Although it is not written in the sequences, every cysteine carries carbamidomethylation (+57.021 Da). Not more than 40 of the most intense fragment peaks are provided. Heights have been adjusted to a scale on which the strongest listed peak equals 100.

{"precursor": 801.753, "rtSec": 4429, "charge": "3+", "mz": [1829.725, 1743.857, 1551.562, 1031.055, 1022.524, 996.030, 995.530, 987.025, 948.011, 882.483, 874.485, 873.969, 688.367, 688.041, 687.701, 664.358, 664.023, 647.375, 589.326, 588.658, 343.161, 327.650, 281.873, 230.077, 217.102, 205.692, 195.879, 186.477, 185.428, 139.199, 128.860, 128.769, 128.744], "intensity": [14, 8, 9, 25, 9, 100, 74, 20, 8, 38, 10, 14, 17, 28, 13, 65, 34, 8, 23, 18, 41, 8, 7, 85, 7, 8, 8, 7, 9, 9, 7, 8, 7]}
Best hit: DNLAPEPMELEPERRPALAVR
Confidence in the match: good, 90%
Chemical formula: C103H171N31O33S
Matched intensity: 60%
Backbone bonds with an ion: 5 of 20
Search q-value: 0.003
Protein match: Trithorax group protein osa (LOC113499557, A0A7E5W5B5)
Protein positions: 1298-1318
Taxon: Trichoplusia ni
Observed mass: 2402.237 Da
Stretches of unproven order: D1-N2, P5-E6, P7-L10, E11-R21
Marked peaks: 647.375 [y11 2+], 882.483 [y15 2+], 995.530 [y17 2+], 1031.055 [y18 2+], 687.701 [y18 3+], 230.077 [b2], 343.161 [b3], 873.969 [y15-NH3 2+], 987.025 [y17-NH3 2+], 688.041 [y18 3+ isotope], 996.030 [y17 2+ isotope]

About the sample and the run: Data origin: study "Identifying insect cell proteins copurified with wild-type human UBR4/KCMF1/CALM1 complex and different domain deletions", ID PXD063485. The sample originates from Trichoplusia ni. The sample: strain: High Five cells; material: purified recombinant human UBR4/KCMF1/CALM1 complex with copurified insect proteins; extract: HisTrap affinity and size-exclusion purification. Peptides were produced with Asp-N as the protease. Fragment spectra were generated by HCD and measured on Orbitrap Exploris 480.